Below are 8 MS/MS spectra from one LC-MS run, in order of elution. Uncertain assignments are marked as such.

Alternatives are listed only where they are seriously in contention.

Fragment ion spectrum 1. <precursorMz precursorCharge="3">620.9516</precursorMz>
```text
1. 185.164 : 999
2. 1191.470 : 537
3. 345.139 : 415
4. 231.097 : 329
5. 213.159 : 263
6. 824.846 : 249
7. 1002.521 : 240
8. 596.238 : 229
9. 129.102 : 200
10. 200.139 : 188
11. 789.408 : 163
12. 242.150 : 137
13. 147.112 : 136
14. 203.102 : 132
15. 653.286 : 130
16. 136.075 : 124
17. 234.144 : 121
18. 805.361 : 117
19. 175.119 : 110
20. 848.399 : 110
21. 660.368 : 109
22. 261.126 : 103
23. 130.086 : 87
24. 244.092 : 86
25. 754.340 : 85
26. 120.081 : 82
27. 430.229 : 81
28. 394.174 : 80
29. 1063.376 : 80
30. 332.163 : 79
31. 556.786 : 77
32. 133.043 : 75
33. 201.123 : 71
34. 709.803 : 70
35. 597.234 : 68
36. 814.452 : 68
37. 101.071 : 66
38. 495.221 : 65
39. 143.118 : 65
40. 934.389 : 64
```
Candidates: unknown

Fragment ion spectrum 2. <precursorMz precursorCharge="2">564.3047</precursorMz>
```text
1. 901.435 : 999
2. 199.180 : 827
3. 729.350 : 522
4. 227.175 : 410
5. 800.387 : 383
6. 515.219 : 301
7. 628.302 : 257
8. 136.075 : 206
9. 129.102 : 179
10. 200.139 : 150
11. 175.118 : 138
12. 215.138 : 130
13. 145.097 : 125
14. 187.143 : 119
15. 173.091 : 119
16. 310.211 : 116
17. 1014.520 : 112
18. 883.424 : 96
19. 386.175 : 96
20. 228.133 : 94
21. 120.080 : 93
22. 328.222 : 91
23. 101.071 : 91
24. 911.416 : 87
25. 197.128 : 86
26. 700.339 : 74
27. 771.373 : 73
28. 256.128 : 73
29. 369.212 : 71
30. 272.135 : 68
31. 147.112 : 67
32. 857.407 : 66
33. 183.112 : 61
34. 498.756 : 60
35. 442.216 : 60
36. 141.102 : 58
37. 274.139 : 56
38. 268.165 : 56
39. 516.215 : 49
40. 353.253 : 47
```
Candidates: {"ILTATIENN(-nh3)R": "50%", "ILTATIEN(-nh3)NR": "25%"}
The doubt is over which residue is modified.
Assigned peaks under the best match:
175.118,y(1) +R
272.135,y(2) +N(-nh3)
386.175,y(3) +N
515.219,y(4) +E
628.302,y(5) +I
729.350,y(6) +T
800.387,y(7) +A
901.435,y(8) +T
1014.520,y(9) +L
227.175,b(2) +IL
328.222,b(3) +T
883.424,y(8)-H2O
442.216,y(8)-H2O²⁺
498.756,y(9)-H2O²⁺
310.211,b(3)-H2O
199.180,a(2)
145.097,internal-TA-CO
173.091,internal-TA
187.143,internal-LT-CO
197.128,internal-LT-H2O
215.138,internal-LT
256.128,internal-TAT-H2O
274.139,internal-TAT

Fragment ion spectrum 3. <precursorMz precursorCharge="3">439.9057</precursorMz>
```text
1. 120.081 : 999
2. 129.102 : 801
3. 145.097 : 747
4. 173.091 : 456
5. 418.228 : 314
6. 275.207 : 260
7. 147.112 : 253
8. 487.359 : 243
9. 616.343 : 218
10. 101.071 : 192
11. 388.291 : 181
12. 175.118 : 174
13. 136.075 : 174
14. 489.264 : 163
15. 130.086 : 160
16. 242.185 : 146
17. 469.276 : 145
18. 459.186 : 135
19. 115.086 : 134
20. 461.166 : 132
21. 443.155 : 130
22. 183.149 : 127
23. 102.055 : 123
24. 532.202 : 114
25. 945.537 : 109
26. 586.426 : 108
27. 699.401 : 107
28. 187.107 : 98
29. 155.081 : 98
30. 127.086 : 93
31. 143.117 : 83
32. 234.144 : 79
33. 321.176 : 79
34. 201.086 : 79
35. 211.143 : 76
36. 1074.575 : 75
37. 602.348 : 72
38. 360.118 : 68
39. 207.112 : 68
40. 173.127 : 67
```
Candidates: {"TAAEN(-nh3)DFVVLKK": "70%"}
Assigned peaks:
147.112,y(1) +K
275.207,y(2) +K
388.291,y(3) +L
487.359,y(4) +V
586.426,y(5) +V
945.537,y(8) +N(-nh3)DF
1074.575,y(9) +E
173.091,b(2) +TA
129.102,y(1)-H2O
130.086,y(1)-NH3
155.081,b(2)-H2O
145.097,a(2)
201.086,internal-AE
242.185,internal-LK
360.118,internal-N(-nh3)DF
459.186,internal-N(-nh3)DFV
102.055,immonium E
120.081,immonium F

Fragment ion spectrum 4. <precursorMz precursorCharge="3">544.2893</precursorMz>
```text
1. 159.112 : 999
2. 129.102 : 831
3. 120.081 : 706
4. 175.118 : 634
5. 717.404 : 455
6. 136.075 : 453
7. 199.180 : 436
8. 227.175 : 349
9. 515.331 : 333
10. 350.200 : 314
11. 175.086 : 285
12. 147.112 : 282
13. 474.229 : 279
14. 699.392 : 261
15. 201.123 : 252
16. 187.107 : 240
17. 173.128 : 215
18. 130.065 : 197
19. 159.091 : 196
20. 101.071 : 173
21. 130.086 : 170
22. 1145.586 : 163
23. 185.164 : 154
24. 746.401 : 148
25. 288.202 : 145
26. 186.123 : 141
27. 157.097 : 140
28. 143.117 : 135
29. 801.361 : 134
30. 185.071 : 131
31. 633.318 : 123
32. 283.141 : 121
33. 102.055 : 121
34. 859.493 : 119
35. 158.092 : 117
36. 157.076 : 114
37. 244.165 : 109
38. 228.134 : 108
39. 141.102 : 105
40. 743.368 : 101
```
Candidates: {"SVNGKEDAIW(ox)NLLR": "90%"}
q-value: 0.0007; Species: Homo sapiens
Assigned peaks:
175.118,y(1) +R
288.202,y(2) +L
515.331,y(4) +NL
717.404,y(5) +W(ox)
1145.586,y(9)
187.107,b(2) +SV
801.361,b(8)
158.092,y(1)-NH3
283.141,b(3)-H2O
159.112,a(2)
102.055,immonium E
159.091,immonium W

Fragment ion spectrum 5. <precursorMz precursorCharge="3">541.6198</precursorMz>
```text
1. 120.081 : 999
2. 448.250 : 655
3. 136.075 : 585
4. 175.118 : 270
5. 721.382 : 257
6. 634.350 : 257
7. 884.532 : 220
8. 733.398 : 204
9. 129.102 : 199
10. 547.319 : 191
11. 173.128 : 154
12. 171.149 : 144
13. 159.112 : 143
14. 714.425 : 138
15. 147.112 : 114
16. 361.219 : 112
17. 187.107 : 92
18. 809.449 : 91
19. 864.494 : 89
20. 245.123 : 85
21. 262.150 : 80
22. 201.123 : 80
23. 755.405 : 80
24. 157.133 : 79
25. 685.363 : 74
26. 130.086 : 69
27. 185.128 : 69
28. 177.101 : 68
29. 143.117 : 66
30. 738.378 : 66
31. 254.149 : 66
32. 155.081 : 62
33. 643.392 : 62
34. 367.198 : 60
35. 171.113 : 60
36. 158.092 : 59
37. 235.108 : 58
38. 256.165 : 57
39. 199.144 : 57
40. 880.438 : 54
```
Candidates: {"LPGVSR(cit)SGFSSVSVSR": "85%"}
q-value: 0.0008; Species: Homo sapiens
Assigned peaks:
175.118,y(1) +R
262.150,y(2) +S
361.219,y(3) +V
448.250,y(4) +S
547.319,y(5) +V
634.350,y(6) +S
721.382,y(7) +S
755.405,b(8)
158.092,y(1)-NH3
245.123,y(2)-NH3
738.378,b(8)-NH3
155.081,internal-PG
159.112,internal-VS-CO
187.107,internal-VS
235.108,internal-FS
254.149,internal-PGV
120.081,immonium F

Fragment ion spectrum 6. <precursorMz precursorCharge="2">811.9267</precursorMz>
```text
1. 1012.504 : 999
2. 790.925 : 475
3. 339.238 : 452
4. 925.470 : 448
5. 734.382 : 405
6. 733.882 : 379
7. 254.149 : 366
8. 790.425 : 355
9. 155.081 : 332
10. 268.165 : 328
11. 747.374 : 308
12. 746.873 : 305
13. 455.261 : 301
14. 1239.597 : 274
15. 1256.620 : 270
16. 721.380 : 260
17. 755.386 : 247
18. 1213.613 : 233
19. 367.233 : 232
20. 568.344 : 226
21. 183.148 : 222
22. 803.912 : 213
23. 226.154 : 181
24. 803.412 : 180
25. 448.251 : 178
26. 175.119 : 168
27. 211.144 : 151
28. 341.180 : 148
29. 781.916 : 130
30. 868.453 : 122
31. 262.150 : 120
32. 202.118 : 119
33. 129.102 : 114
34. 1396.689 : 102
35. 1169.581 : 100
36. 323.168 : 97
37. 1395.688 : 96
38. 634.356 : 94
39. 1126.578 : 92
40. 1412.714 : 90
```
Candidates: {"LPGVSR(cit)SGFSSVSVSR": "90%"}
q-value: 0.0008; Species: Homo sapiens
Assigned peaks:
175.119,y(1) +R
262.150,y(2) +S
448.251,y(4) +SV
634.356,y(6) +SV
721.380,y(7) +S
868.453,y(8) +F
925.470,y(9) +G
1012.504,y(10) +S
1169.581,y(11) +R(cit)
1256.620,y(12) +S
1412.714,y(14) +GV
755.386,y(15)²⁺ +P
211.144,b(2) +LP
268.165,b(3) +G
367.233,b(4) +V
1239.597,y(12)-NH3
1395.688,y(14)-NH3
746.873,y(15)-NH3²⁺
183.148,a(2)
339.238,a(4)
803.412,precursor-NH3²⁺
155.081,internal-PG
254.149,internal-PGV
341.180,internal-PGVS
747.374,y(15)-NH3²⁺ iso1
803.912,precursor-NH3²⁺ iso1
1396.689,y(14)-NH3 iso1

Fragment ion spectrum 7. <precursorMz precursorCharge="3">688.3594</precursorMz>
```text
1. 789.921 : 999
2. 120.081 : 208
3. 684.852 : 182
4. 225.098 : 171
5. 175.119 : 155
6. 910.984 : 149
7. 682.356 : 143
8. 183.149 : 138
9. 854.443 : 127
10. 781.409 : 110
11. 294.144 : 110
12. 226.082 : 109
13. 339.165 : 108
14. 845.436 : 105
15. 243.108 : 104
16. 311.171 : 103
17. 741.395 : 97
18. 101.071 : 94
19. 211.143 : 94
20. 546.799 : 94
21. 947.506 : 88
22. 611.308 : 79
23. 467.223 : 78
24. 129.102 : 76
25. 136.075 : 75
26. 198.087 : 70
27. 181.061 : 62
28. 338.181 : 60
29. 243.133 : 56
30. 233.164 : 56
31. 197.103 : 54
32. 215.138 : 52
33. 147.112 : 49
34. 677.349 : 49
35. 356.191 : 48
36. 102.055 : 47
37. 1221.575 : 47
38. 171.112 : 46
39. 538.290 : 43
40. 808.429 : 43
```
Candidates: not identified

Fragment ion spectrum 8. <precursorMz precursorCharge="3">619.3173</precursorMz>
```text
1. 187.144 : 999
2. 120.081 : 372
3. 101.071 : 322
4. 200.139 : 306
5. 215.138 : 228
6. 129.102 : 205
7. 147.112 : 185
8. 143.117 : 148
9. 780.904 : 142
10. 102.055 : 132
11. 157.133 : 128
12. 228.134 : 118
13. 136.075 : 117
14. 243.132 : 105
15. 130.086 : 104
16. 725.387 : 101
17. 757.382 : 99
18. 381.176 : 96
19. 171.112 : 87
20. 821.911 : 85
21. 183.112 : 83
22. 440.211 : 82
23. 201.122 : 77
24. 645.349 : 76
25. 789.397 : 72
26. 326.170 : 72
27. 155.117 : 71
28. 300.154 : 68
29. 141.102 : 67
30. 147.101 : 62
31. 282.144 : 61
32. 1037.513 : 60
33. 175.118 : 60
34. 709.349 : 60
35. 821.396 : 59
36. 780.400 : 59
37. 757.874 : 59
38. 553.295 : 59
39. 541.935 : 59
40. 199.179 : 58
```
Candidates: {"TLQGLEIELQSQLSM(ox)K, carrying a sodium ion in place of a proton (+21.982 Da) at an undetermined site": "20%", "TIQGLEIELQSQLSM(ox)K with a sodium ion in place of a proton (+21.982 Da) (unlocalised)": "20%"}
Mass alone cannot separate the I and L versions.
Assigned peaks under the best match:
147.112,y(1) +K
381.176,y(3) +SM(ox)
709.349,y(6) +SQL
757.382,y(13)²⁺
821.396,y(14)²⁺ +Q
215.138,b(2) +TL
129.102,y(1)-H2O
130.086,y(1)-NH3
645.349,y(6)-CH4SO
326.170,b(3)-NH3
187.144,a(2)
101.071,immonium Q
102.055,immonium E

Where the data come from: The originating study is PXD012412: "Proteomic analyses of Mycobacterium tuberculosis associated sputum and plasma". Organisms in this study: Mycobacterium tuberculosis and Homo sapiens. The sample was digested using trypsin. The mass spectrometer used was Q Exactive, with HCD as the fragmentation method.